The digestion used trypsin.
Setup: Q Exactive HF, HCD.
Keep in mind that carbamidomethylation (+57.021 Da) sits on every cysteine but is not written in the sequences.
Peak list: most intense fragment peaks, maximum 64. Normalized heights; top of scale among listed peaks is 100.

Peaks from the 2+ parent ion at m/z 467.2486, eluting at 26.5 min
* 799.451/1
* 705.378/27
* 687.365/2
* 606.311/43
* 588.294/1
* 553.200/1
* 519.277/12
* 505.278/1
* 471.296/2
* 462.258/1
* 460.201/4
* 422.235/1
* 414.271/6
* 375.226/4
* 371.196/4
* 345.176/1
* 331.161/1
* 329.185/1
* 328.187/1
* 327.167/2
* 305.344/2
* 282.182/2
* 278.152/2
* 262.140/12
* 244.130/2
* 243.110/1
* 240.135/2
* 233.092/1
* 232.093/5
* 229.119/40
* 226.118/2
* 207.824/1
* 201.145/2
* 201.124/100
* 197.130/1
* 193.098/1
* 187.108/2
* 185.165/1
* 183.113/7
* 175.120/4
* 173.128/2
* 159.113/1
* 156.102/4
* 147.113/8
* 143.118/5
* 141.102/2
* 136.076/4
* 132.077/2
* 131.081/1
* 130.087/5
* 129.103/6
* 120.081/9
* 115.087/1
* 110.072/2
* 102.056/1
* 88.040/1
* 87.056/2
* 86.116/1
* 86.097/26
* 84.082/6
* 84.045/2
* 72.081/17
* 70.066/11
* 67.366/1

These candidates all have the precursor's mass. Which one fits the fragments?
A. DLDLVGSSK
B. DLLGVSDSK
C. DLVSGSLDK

Candidate C. b and y ion matches: 3 for A, 3 for B and 9 for C.

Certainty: 99%
Interpreted peaks: 72.081 is imm. V, 84.082 is imm. K-NH3, 86.097 is imm. L/I, 88.040 is a1, 129.103 is y1-H2O, 130.087 is y1-NH3, 147.113 is y1, 159.113 is int. VS-CO, 187.108 is int. VS, 201.124 is a2, 229.119 is b2, 232.093 is int. SGS, 244.130 is y2-H2O, 262.140 is y2, 328.187 is b3, 331.161 is int. VSGS, 345.176 is int. SGSL, 375.226 is y3, 462.258 is y4, 519.277 is y5, 588.294 is y6-H2O, 606.311 is y6, 687.365 is y7-H2O, 705.378 is y7